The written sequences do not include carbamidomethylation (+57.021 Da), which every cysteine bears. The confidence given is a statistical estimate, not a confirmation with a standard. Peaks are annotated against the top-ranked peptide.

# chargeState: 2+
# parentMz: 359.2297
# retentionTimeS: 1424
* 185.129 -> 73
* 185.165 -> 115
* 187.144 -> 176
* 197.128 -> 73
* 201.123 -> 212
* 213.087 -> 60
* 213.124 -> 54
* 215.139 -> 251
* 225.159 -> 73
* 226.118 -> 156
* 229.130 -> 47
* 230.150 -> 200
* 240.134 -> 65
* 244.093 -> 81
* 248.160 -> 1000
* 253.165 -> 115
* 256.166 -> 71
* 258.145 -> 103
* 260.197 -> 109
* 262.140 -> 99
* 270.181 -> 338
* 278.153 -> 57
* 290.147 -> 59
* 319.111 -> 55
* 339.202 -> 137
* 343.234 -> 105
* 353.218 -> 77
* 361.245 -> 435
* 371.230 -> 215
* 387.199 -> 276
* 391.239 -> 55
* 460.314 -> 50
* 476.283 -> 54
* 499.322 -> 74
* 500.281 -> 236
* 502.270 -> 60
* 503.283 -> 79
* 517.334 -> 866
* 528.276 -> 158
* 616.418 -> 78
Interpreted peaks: 248.160 y2 | 361.245 y3 | 460.314 y4 | 517.334 y5 | 201.123 b2 | 258.145 b3 | 343.234 y3-H2O | 499.322 y5-H2O | 240.134 b3-H2O | 339.202 b4-H2O | 230.150 a3 | 187.144 internal-LT-CO | 197.128 internal-LT-H2O | 215.139 internal-LT | 256.166 internal-VGV | 270.181 internal-GVL | 371.230 internal-GVLT
Putative IDs:
* TVGVLTK	fairly high, 95%
Modifications: none | Precursor mass error: +2.2 ppm | Bond coverage: 4 of 6 | Protein's organism: Leishmania mexicana | Precursor neutral mass: 716.445 Da

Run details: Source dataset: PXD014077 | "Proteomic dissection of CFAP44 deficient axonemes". The sample was obtained from Leishmania mexicana MHOM/GT/2001/U1103. Recorded for this sample: strain: MHOM/GT/2001/U1103 Cas9 T7; material: flagellar skeletons (axonemes) of promastigotes; genotype: parental (Cas9 T7); extract: detergent- and salt-insoluble flagellar skeleton fraction. Digested with trypsin. For these measurements the instrument was Q Exactive and fragmentation was done by HCD.